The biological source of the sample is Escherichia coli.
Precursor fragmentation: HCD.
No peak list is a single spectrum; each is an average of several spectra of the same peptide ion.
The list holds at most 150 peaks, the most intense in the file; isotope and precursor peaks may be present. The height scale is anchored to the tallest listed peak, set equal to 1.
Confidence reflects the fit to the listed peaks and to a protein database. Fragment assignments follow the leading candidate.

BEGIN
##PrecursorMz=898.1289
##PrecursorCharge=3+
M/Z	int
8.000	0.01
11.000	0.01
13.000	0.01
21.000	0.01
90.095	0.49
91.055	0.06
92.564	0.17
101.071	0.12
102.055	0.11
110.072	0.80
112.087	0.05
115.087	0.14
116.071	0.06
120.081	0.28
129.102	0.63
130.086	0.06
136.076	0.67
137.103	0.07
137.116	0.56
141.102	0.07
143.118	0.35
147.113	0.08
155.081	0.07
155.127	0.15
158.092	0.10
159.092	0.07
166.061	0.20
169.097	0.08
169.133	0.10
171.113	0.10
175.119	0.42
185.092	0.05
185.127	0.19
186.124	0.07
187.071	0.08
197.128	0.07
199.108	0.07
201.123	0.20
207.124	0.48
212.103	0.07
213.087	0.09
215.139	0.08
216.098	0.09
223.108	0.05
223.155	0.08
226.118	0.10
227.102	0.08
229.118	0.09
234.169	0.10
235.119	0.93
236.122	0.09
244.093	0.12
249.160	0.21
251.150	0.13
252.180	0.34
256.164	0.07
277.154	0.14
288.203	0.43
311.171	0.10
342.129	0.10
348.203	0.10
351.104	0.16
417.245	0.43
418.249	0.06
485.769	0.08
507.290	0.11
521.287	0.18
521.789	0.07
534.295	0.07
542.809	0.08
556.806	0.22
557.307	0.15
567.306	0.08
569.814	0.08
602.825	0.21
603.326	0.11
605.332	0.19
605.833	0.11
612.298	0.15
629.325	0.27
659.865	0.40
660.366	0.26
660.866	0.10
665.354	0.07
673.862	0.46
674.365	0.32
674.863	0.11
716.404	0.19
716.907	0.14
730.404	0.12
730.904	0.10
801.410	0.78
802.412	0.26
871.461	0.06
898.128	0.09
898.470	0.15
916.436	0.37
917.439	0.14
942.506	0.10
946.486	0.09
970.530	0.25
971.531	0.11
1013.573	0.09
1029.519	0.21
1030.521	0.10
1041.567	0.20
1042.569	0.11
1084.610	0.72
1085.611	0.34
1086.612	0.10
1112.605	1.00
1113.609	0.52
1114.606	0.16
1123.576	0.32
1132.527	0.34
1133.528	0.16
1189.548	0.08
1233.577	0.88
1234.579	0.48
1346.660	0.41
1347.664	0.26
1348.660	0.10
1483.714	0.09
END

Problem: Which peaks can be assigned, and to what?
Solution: 102.055 immonium E; 110.072 immonium H; 112.087 immonium R-NH3; 141.102 b3-H2O^2; 143.118 a2; 158.092 y1-NH3; 169.097 int(AP); 171.113 b2; 175.119 y1; 185.092 int(PD-CO); 187.071 int(DA); 197.128 int(LT-H2O); 199.108 b4-NH3^2; 201.123 int(ID-CO); 207.124 int(PH-CO); 213.087 int(PD); 215.139 int(LT); 223.155 int(HL-CO); 229.118 int(ID); 235.119 int(PH); 236.122 int(PH) 13C; 251.150 int(HL); 277.154 b5-NH3^2; 288.203 y2; 342.129 int(PDE); 348.203 int(PHL); 417.245 y3; 418.249 y3 13C; 485.769 b9^2; 521.287 b10^2; 521.789 b10^2 13C; 556.806 b11^2; 557.307 b11^2 13C; 605.332 b12^2; 605.833 b12^2 13C; 612.298 y5-NH3; 629.325 y5; 665.354 b13-NH3^2; 673.862 b13^2; 674.365 b13^2 13C; 674.863 b13^2 13C2; 730.404 b14^2; 730.904 b14^2 13C; 801.410 y7; 802.412 y7 13C; 898.128 prec^3; 898.470 prec^3 13C; 916.436 y8; 917.439 y8 13C; 946.486 b18^2; 970.530 b9; 971.531 b9 13C; 1013.573 a10; 1029.519 y9; 1030.521 y9 13C; 1041.567 b10; 1042.569 b10 13C; 1084.610 a11; 1085.611 a11 13C; 1086.612 a11 13C2; 1112.605 b11; 1113.609 b11 13C; 1114.606 b11 13C2; 1132.527 y10; 1133.528 y10 13C; 1233.577 y11; 1234.579 y11 13C; 1346.660 y12; 1347.664 y12 13C; 1348.660 y12 13C2; 1483.714 y13

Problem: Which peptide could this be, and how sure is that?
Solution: GIKDRTGLEAAPHLTCIDATPDELR (99%)